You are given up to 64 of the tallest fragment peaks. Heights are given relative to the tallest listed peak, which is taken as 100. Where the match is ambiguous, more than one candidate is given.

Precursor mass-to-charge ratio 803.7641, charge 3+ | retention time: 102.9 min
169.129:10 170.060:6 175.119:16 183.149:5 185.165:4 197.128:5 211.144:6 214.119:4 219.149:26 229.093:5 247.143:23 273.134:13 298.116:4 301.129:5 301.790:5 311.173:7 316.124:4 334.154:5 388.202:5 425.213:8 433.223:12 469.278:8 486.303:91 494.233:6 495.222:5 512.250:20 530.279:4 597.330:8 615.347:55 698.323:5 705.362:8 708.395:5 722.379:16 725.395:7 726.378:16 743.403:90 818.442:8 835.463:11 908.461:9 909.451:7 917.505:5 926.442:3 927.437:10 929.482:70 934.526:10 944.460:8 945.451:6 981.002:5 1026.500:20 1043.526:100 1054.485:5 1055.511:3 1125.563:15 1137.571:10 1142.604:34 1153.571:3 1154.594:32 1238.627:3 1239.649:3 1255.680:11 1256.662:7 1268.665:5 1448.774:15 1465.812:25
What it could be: {"VFWPVNNSPLLVNWQEPTLR": "99%"}
Modified residues: none
Elemental formula: C114H169N29O29
Calculated monoisotopic mass: 2408.2641 Da
Mass error: +2.6 ppm
Explained intensity: 83%
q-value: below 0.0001
Taxon: Sordaria macrospora
Order taken from the database: V1-F2, V5-S8, P9-L10, P17-L19
Explained peaks: 175.119: y1+, 183.149: PL-CO internal, 197.128: PV internal, 211.144: PL internal, 214.119: VN internal, 219.149: a2+, 229.093: NN internal, 247.143: b2+, 273.134: NW-CO internal, 298.116: NNS-H2O internal, 301.129: NW internal, 311.173: PVN internal, 316.124: NNS internal, 334.154: FW internal, 425.213: PVNN internal, 433.223: b3+, 469.278: y4-NH3+, 486.303: y4+, 512.250: PVNNS internal, 530.279: b4+, 597.330: y5-H2O+, 615.347: y5+, 725.395: y6-H2O+, 726.378: y6-NH3+, 743.403: y6+, 926.442: b8-H2O+, 927.437: b8-NH3+, 929.482: y7+, 944.460: b8+, 1026.500: y8-NH3+, 1043.526: y8+, 1125.563: y9-NH3+, 1137.571: b10-NH3+, 1142.604: y9+, 1154.594: b10+, 1255.680: y10+, 1448.774: y12-NH3+, 1465.812: y12+

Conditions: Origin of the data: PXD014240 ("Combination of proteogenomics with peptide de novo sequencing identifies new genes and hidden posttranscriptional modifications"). Sample origin: Sordaria macrospora. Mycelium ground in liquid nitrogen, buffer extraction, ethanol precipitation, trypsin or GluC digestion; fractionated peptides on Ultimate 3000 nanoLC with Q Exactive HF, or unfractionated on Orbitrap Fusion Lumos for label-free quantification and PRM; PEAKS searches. The sample: strain: R19027 (wild type); genotype: wild type; genome: PRJNA391581; material: mycelium; time: 7 days; medium: BMM liquid medium; method: trypsin digestion, pH 8. Digestion: trypsin.